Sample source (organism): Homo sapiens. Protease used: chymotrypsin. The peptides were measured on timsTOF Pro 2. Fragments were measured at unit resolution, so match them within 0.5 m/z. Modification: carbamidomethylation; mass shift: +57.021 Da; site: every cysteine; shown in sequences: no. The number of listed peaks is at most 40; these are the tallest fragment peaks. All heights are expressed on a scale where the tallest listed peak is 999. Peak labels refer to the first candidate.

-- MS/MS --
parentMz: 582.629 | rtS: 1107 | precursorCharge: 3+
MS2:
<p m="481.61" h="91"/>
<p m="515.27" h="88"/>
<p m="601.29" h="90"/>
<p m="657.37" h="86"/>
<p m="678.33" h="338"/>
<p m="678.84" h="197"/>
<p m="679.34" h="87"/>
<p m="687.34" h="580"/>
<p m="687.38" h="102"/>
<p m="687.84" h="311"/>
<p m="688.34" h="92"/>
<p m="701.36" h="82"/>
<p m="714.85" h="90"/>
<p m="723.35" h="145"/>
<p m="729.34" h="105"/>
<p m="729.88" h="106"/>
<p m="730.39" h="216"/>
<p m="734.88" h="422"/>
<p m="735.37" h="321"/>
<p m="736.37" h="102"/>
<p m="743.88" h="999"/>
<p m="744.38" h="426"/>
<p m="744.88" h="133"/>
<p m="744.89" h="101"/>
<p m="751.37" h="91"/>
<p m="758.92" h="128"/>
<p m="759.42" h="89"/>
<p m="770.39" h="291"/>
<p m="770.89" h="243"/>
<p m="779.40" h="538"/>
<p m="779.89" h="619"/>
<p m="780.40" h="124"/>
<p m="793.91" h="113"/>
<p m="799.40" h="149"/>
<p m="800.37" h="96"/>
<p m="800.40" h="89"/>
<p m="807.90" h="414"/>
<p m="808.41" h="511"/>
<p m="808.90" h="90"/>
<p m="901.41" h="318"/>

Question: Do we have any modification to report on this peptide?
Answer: No modifications to list.

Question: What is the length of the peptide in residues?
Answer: It has 17 residues.

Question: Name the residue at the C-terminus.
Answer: Residue: leucine or isoleucine (L/I).

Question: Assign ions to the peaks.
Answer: 758.92: y15^2 | 601.29: b5 | 729.34: b6 +Q | 901.41: b8 +AT | 515.27: b9^2 +K | 687.34: b13^2 | 743.88: b14^2 +I | 779.40: b15^2 +A | 807.90: b16^2 +G

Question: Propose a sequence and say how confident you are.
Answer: NDSQRQATKDAGTIAGL
Estimated probability: 99%